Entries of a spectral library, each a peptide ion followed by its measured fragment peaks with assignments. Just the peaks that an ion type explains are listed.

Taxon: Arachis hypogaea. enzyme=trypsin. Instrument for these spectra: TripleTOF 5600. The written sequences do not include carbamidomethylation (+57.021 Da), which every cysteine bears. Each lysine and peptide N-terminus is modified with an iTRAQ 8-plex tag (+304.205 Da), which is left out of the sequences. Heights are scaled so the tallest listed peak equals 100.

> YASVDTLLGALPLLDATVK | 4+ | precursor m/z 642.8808
136.075 12 imm Y
242.148 25 internal LGA
305.210 19 tag ion
439.254 33 internal PLLD
440.277 15 a1
451.319 100 y1
468.272 82 b1
539.316 60 b2
550.386 30 y2
626.343 40 b3
651.428 38 y3
707.396 13 b4-18
722.464 22 y4
837.488 23 y5
840.446 65 b5
913.484 11 a6
941.495 13 b6
950.579 14 y6
1036.560 14 b7-18
1054.566 29 b7
1160.701 17 y8
1224.670 16 b9
Confidence: 99%

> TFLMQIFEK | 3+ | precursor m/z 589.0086
104.052 17 imm M
260.106 7 internal MQ
305.212 12 tag ion
406.258 34 b1
451.315 62 y1
525.326 16 a2
535.328 17 b2-18
553.329 100 b2
562.354 10 y2-18
580.353 39 y2
638.410 16 a3
648.403 6 b3-18
666.415 99 b3
727.436 31 y3
769.458 8 a4
797.459 32 b4
840.505 9 y4
897.508 7 a5
925.503 23 b5
Confidence: 99%

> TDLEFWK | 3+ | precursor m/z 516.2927
102.054 4 imm E
159.091 65 imm W
305.212 10 tag ion
406.254 7 b1
451.311 40 y1
503.269 7 b2-18
505.296 6 y5-17^2
521.286 100 b2
606.367 3 a3
634.367 25 b3
637.401 16 y2
735.412 8 a4
763.417 40 b4
910.480 7 b5
Confidence: 98%